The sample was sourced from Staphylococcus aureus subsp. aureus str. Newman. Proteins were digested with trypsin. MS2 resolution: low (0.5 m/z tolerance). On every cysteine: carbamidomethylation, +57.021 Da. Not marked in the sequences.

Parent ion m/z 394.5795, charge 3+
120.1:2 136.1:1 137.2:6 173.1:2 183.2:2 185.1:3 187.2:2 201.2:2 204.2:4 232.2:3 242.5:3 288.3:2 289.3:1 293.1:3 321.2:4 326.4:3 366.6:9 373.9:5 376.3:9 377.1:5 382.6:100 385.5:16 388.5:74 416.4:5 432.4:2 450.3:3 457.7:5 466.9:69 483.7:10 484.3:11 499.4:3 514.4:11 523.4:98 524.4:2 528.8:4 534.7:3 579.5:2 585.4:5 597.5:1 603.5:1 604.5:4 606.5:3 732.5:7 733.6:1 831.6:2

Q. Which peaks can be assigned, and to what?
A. 185.1 y1 +R[Label:13C(6)15N(4)]; 321.2 y2 +K[Label:13C(6)15N(2)]; 484.3 y3 +Y; 585.4 y4 +T; 732.5 y5 +F; 366.6 y5^2+; 831.6 y6 +V; 416.4 y6^2+; 466.9 y7^2+ +T; 523.4 y8^2+ +I; 450.3 b4; 597.5 b5 +F; 499.4 b8^2+ +TYK[Label:13C(6)15N(2)]; 514.4 y8-18^2+; 232.2 b2-18; 432.4 b4-18; 388.5 p-18^3+; 136.1 imm. Y; 733.6 y5 13C

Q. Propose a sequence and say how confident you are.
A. K[Label:13C(6)15N(2)]ITVFTYK[Label:13C(6)15N(2)]R[Label:13C(6)15N(4)]
Match probability: 0.99

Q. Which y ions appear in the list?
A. y1, y2, y3, y4, y5, y6, y7 and y8.

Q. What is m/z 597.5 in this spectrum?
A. Identity of m/z 597.5: b5 - the first 5 residues (KITVF), charge 1+.

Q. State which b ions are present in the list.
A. b4, b5 and b8.